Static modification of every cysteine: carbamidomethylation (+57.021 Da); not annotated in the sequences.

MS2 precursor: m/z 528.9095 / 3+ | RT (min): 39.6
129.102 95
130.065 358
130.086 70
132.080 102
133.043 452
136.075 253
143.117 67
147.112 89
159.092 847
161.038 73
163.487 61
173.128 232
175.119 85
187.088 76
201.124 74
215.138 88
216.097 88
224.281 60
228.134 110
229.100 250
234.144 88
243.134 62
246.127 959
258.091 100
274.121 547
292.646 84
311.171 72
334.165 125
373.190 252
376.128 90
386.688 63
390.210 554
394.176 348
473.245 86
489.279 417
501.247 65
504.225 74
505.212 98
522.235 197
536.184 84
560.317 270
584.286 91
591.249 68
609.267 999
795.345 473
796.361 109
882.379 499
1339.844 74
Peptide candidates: {"CIVQTTSWSQCSK": "high"}
Modifications: only the fixed ones
Chemical formula: C65H105N19O23S2
Error: -0.3 ppm
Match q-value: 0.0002
From protein: CCN family member 1 (CCN1, A0A8C0NHR9)
Taxon: Canis lupus
Assigned peaks: {"129.102": "y_1-H2O", "130.086": "y_1-NH3", "133.043": "a_1", "147.112": "y_1", "159.092": "immonium W", "216.097": "internal SQ", "228.134": "internal VQ", "234.144": "y_2", "246.127": "a_2", "274.121": "b_2", "373.190": "b_3", "376.128": "internal SQC", "394.176": "y_3", "501.247": "b_4", "504.225": "y_4-H2O", "505.212": "y_4-NH3", "522.235": "y_4", "584.286": "b_5-H2O", "591.249": "y_5-H2O", "609.267": "y_5", "795.345": "y_6", "882.379": "y_7"}

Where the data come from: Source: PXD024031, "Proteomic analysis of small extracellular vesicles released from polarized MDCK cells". Biological source: Canis lupus familiaris. Peptides were generated by digestion with trypsin. Recorded on Q Exactive.